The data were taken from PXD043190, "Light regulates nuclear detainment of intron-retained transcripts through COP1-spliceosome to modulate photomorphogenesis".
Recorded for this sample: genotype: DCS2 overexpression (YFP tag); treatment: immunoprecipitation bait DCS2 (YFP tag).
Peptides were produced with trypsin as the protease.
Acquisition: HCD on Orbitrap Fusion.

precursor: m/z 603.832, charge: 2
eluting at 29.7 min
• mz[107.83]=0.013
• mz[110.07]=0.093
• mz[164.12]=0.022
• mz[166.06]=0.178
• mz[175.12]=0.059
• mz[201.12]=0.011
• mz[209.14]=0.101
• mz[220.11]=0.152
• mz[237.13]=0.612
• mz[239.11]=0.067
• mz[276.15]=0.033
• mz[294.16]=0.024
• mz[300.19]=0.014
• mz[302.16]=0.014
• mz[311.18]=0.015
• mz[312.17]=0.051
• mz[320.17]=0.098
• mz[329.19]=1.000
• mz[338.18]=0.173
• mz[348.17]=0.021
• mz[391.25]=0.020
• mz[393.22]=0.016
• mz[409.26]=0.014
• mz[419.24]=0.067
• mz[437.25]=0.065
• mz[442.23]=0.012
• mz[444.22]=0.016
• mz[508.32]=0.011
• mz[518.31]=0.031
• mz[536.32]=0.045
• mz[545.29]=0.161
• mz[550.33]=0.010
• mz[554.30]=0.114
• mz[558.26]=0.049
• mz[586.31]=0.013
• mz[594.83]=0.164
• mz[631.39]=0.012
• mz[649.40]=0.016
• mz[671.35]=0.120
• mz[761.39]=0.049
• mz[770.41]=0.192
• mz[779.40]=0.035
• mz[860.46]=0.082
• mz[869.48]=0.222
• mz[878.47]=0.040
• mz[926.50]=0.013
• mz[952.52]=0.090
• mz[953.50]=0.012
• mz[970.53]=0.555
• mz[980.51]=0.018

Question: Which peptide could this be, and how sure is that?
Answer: {"VHTVVLNDPGR": "99%"}

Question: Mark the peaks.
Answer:
y3+ 329.19
b2+ 237.13
y9+ 970.53
y8+ 869.48
y7+ 770.41
b3+ 338.18
p-H2O++ 594.83
y10-H2O++ 545.29
y6+ 671.35
y10++ 554.30
a2+ 209.14
b3-H2O+ 320.17
imm H 110.07
y9-H2O+ 952.52
b8-H2O+ 860.46
b4-H2O+ 419.24
int. HT 239.11
b4+ 437.25
y1+ 175.12
y3-NH3+ 312.17
y5+ 558.26
b5+ 536.32
b8+ 878.47
b5-H2O+ 518.31
b6+ 649.40
y4+ 444.22
y3-H2O+ 311.18
int. TVV 300.19
a4+ 409.26
b6-H2O+ 631.39
y9-NH3+ 953.50
int. VLND 442.23
a5+ 508.32
int. TV 201.12

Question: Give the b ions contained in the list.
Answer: b2, b3, b4, b5, b6 and b8.

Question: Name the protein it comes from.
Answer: Photosystem II CP47 reaction center protein (psbB, P56777), residues 8 to 18.

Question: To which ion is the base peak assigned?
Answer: At m/z 329.19: y3+, corresponding to the last 3 residues (PGR), charge 1+.

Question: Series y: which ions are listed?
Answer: y1, y3, y4, y5, y6, y7, y8, y9 and y10.